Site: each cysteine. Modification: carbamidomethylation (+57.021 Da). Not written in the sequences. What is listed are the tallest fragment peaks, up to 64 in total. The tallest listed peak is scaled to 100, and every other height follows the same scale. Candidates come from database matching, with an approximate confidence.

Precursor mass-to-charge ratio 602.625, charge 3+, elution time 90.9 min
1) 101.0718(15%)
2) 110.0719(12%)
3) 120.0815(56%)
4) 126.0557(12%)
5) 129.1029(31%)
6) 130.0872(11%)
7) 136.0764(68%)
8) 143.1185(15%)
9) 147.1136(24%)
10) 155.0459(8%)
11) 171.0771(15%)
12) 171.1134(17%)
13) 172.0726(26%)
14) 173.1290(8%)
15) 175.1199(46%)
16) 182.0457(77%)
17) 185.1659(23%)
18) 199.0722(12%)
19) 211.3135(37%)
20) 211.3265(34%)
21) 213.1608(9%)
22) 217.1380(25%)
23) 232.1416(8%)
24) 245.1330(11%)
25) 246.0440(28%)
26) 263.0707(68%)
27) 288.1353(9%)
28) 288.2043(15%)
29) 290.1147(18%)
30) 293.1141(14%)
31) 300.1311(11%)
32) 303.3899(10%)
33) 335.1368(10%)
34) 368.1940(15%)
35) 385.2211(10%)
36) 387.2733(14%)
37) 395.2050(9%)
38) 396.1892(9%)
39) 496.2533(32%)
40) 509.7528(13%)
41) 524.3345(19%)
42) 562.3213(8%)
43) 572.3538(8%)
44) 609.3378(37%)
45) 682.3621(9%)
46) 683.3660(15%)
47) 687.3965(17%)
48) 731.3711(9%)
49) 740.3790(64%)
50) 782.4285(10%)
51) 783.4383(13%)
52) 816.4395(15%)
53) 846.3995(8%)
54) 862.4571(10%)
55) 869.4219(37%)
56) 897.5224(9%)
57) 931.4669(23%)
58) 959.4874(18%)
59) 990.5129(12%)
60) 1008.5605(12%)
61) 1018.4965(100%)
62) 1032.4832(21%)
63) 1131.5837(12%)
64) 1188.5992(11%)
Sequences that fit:
1. DM[Oxidation]LGANGISDEYHVIR | 0.99
Molecular formula: C76H120N22O27S
Explained intensity: 33%
Backbone bonds with an ion: 11 of 15
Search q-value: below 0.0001
Neutral mass: 1804.853 Da
Assignments: 110.0719 = imm H; 136.0764 = imm Y; 175.1199 = y1+; 199.0722 = b2-CH4SO+; 263.0707 = b2+; 288.2043 = y2+; 300.1311 = internal-GANG; 387.2733 = y3+; 509.7528 = y8++; 524.3345 = y4+; 687.3965 = y5+; 816.4395 = y6+; 931.4669 = y7+; 1018.4965 = y8+; 1131.5837 = y9+; 1188.5992 = y10+

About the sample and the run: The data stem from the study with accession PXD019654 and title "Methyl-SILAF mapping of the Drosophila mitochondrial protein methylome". Derived from Drosophila melanogaster. enzyme=trypsin. Precursor fragmentation: HCD.